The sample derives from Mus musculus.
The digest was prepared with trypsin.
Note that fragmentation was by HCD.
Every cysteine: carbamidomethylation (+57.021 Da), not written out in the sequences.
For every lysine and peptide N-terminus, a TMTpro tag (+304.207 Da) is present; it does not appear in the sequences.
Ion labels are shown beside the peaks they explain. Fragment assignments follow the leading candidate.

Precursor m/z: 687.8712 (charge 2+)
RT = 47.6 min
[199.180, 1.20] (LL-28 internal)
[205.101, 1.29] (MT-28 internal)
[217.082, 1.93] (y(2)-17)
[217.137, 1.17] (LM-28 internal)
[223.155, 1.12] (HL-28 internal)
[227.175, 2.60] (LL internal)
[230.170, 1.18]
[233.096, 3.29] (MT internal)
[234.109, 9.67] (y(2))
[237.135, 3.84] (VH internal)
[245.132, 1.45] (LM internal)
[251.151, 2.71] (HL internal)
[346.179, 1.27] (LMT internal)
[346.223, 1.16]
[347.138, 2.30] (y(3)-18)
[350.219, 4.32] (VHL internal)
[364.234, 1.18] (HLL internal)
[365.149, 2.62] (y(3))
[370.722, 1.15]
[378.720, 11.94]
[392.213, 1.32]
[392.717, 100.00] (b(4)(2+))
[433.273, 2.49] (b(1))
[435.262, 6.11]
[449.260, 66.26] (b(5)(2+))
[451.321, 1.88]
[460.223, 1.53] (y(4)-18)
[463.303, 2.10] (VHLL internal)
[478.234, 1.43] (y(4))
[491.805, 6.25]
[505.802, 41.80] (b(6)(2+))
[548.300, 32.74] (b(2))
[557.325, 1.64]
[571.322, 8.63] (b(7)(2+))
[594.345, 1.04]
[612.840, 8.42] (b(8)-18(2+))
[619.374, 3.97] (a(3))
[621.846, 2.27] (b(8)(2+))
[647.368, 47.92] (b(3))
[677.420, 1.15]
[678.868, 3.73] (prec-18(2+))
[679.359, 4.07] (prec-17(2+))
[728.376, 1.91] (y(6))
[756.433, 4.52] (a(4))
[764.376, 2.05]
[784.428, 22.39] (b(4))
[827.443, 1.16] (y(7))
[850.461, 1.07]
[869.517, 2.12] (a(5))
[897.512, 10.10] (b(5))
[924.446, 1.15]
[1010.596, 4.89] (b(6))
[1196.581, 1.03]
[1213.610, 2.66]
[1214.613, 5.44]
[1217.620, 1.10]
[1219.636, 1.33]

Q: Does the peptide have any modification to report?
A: None to report.

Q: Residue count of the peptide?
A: 9 residues long.

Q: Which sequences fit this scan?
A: QDVHLLMTN, probability 99%

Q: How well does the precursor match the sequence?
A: Theoretical m/z = 687.8722, thus error = -1.4 ppm.

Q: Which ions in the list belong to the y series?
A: y2, y3, y4, y6 and y7.

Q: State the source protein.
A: AP-1 complex subunit gamma-1 (Ap1g1, P22892), residues 97 to 105.